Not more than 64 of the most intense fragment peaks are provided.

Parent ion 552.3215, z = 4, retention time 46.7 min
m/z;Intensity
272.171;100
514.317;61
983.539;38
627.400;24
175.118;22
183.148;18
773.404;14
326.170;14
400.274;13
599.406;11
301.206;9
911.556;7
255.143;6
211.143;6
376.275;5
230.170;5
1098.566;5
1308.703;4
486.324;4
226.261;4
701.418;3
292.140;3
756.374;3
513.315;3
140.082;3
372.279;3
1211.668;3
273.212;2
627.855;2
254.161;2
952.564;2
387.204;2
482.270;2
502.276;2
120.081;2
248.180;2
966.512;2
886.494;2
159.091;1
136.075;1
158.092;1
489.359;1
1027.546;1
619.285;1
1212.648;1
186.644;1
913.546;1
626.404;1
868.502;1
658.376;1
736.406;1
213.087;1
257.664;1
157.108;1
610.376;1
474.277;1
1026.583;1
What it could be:
  (+229.16)-AVNIPLDPLPGHPLRDPR, probability 90%
Chemical formula: C97[13C]4H165N28[15N]O26 | Calculated mass: 2205.2585 Da | Error: -0.7 ppm | Share of listed intensity explained: 73% | Bonds covered: 7 of 17 | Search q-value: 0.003 | Protein's organism: Homo sapiens | Order not shown by the fragments: P5-D7, P8-D16
What each peak is: 157.108 y1-H2O; 158.092 y1-NH3; 175.118 y1; 183.148 internal IP-CO; 211.143 internal IP; 213.087 internal DP; 230.170 intact tag; 254.161 y2-H2O; 255.143 y2-NH3; 272.171 y2; 273.212 a1; 292.140 internal PGH; 301.206 b1; 326.170 internal PLD; 372.279 a2; 400.274 b2; 482.270 internal PLRD; 486.324 a3; 502.276 internal PLPGH; 514.317 b3; 599.406 a4; 610.376 b4-NH3; 627.400 b4; 627.855 y11++; 658.376 internal PGHPLR; 736.406 y6-NH3; 952.564 b7; 1027.546 y9-NH3

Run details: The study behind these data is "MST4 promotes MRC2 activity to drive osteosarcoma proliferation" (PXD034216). The sample originates from Homo sapiens. Conditions of this sample: strain: SaOS-2; material: osteosarcoma cells; tmt mix: MST4 overexpression and empty vector control, three replicates each. The enzyme used for digestion was trypsin. Measured on Orbitrap Fusion (HCD).